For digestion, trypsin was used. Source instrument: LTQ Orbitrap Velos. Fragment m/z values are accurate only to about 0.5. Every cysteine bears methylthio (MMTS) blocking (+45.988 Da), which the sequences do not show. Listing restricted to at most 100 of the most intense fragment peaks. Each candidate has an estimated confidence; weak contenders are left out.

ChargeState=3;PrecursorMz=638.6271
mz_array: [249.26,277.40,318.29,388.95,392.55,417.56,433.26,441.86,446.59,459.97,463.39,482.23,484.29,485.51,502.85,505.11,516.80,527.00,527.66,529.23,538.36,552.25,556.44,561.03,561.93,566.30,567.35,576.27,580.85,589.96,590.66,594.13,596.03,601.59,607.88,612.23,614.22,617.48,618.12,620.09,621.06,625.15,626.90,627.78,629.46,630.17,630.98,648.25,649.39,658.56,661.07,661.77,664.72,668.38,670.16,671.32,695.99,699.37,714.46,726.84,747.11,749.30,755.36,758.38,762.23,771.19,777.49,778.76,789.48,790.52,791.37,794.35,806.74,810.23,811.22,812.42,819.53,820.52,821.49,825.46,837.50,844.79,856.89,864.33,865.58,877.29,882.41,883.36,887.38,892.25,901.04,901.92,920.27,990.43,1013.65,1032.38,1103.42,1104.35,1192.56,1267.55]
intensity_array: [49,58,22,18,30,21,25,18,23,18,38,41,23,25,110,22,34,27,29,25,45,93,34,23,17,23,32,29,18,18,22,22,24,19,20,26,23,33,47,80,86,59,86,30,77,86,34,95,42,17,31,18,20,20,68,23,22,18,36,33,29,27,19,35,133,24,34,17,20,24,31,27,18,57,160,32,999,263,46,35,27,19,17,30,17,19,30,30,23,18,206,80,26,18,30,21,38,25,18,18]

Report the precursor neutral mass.
1912.859 Da, from (m/z − 1.00728) × 3.

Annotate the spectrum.
- 318.29: y(3)+
- 433.26: y(4)+
- 648.25: y(6)+
- 811.22: y(7)+
- 882.41: y(8)+
- 762.23: y(14)++
- 819.53: y(15)++
- 901.04: y(16)++
- 463.39: b(4)+
- 576.27: b(5)+
- 1032.38: b(9)+
- 516.80: b(9)++
- 1103.42: b(10)+
- 552.25: b(10)++
- 630.17: y(6)-H2O+
- 249.26: a(2)+
- 630.98: y(6)-H2O+ isotope
- 649.39: y(6)+ isotope
- 1104.35: b(10)+ isotope

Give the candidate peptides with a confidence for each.
IYDAIDHGFAYSQDGNK
ID confidence: near certain

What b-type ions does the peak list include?
b4, b5, b9 and b10.